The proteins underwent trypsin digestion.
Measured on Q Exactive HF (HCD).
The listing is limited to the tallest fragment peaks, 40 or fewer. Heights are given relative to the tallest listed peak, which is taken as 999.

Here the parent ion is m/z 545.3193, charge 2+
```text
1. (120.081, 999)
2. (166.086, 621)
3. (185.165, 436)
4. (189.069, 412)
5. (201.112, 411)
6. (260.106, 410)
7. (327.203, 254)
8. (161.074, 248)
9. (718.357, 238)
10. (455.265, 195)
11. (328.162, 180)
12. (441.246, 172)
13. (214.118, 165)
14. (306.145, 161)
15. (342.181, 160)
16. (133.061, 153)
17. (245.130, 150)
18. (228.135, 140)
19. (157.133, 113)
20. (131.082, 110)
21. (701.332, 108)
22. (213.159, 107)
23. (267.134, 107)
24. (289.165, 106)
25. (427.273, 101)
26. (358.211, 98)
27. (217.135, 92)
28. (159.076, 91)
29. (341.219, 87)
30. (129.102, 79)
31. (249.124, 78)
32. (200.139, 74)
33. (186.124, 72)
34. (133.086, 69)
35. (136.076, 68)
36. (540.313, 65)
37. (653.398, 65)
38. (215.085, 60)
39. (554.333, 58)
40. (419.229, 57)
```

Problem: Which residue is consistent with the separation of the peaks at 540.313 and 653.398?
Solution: Delta = 113.085; match: leucine or isoleucine (L/I) (residue mass 113.084).

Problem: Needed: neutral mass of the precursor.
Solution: (m/z − 1.00728) × 2 = 1088.624 Da.

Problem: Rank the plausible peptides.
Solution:
1. VINVNLIGTF - 99%

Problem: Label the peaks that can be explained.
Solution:
120.08	imm F
131.08	int. GT-CO
159.08	int. GT
166.09	y1
185.17	a2
186.12	int. NV-CO
200.14	int. IN-CO
213.16	b2
214.12	int. NV
228.14	int. IN
249.12	y2-H2O
267.13	y2
306.15	y3-H2O
327.20	b3
328.16	int. NVN
341.22	int. NLI
419.23	y4-H2O
441.25	int. INVN
540.31	b5
653.40	b6

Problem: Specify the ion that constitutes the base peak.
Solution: The ion imm F accounts for m/z 120.081: the immonium ion of phenylalanine.

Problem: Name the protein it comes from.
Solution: 3-hydroxyacyl-CoA dehydrogenase type-2 (Hsd17b10, O08756), residues 117 to 126.

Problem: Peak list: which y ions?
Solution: y1 and y2.

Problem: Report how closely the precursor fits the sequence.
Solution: Theoretical m/z = 545.3188, thus error = +1.0 ppm.